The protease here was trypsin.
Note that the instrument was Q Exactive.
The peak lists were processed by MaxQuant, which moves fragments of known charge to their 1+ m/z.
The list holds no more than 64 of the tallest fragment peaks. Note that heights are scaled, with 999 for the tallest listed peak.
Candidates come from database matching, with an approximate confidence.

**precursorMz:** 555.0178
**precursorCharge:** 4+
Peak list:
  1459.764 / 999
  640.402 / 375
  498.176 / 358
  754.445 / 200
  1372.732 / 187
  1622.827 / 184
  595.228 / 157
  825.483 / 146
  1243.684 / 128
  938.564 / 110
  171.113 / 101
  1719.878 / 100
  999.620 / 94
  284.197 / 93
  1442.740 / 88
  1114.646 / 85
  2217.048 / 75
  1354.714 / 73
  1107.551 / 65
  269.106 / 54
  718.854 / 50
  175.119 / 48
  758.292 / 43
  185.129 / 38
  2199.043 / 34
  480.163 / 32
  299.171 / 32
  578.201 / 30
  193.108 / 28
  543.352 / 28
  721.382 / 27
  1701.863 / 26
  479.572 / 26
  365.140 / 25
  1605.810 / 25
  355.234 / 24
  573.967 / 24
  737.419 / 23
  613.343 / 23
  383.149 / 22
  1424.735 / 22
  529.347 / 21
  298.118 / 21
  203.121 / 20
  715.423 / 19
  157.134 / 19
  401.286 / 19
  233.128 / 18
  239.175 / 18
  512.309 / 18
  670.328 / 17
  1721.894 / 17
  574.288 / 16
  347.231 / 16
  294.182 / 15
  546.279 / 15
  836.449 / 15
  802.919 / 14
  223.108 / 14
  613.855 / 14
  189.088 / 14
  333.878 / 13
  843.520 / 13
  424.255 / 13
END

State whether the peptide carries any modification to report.
None to report.

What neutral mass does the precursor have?
2216.042 Da, from (m/z − 1.00728) × 4.

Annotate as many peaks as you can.
175.119 is y1, 401.286 is y3, 529.347 is y4, 715.423 is y5, 843.520 is y6, 999.620 is y7, 333.878 is y7+++, 1114.646 is y8, 1243.684 is y9, 1372.732 is y10, 1459.764 is y11, 1622.827 is y12, 1719.878 is y13, 573.967 is y13+++, 269.106 is b2, 383.149 is b3, 498.176 is b4, 595.228 is b5, 298.118 is b5++, 758.292 is b6, 613.343 is y9-H2O++, 1354.714 is y10-H2O, 1442.740 is y11-NH3, 721.382 is y11-H2O++, 1605.810 is y12-NH3, 802.919 is y12-H2O++, 1701.863 is y13-H2O, 365.140 is b3-H2O, 480.163 is b4-H2O, 578.201 is b5-NH3, 2217.048 is prec, 355.234 is int(QLL)

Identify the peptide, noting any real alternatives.
  HMNDPYSEEDRKWQLLR (prob. 0.99)

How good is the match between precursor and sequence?
The calculated m/z equals 555.0181; accordingly, the error equals -0.5 ppm.